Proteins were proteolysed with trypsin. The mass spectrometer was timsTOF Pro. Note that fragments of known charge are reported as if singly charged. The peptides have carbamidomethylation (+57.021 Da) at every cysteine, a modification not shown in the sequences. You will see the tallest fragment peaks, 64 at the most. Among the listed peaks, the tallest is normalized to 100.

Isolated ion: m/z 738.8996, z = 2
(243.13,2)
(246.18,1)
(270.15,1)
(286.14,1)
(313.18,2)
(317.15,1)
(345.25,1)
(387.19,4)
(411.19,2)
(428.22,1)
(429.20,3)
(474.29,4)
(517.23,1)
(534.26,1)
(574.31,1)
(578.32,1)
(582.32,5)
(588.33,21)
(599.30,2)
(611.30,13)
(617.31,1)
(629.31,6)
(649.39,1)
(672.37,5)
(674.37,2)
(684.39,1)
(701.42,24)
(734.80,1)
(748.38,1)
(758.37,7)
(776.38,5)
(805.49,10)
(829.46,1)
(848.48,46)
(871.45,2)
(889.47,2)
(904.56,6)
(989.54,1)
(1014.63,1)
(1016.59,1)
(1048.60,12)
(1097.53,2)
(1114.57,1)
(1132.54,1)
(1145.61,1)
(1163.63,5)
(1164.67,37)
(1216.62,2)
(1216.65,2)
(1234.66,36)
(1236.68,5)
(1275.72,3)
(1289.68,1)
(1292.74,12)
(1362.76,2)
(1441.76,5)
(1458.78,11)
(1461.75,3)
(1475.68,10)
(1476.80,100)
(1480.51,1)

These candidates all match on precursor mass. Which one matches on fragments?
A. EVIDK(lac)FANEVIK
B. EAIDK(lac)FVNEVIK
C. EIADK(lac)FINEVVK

C (EIADK(lac)FINEVVK). Count of matched b and y ions: 1 for A, 9 for B and 17 for C.

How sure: probable
Peak annotations:
* 243.13 = b2
* 246.18 = y2
* 345.25 = y3
* 387.19 = int. ADK(lac)
* 411.19 = b4-H2O
* 429.20 = b4
* 474.29 = y4
* 534.26 = int. ADK(lac)F
* 582.32 = y9++
* 588.33 = y5
* 611.30 = b5-H2O
* 629.31 = b5
* 674.37 = y11++
* 684.39 = y6-NH3
* 701.42 = y6
* 758.37 = b6-H2O
* 776.38 = b6
* 848.48 = y7
* 871.45 = b7-H2O
* 889.47 = b7
* 1048.60 = y8
* 1132.54 = b9
* 1145.61 = y9-H2O
* 1163.63 = y9
* 1216.65 = y10-H2O
* 1234.66 = y10
* 1476.80 = parent